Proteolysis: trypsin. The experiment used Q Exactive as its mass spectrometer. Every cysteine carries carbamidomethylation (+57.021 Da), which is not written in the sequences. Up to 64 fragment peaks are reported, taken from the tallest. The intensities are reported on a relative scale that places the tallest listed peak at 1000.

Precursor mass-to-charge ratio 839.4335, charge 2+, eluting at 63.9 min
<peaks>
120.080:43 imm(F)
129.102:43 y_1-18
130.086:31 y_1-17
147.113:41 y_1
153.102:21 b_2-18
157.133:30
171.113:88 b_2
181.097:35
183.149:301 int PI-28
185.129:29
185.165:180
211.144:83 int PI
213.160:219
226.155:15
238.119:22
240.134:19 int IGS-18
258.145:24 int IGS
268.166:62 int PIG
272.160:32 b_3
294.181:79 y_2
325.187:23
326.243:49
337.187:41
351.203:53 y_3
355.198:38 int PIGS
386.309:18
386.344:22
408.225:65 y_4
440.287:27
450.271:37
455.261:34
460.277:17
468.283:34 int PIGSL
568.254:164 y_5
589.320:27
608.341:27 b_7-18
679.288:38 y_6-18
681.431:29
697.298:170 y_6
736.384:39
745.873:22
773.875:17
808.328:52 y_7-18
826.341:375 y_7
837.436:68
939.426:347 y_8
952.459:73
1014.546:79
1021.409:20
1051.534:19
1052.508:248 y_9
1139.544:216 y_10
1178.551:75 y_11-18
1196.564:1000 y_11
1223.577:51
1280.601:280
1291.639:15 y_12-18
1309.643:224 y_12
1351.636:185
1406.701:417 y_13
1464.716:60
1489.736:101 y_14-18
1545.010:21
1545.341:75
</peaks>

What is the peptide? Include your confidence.
IGTPIGSLIEECGGFK (prob. 0.99)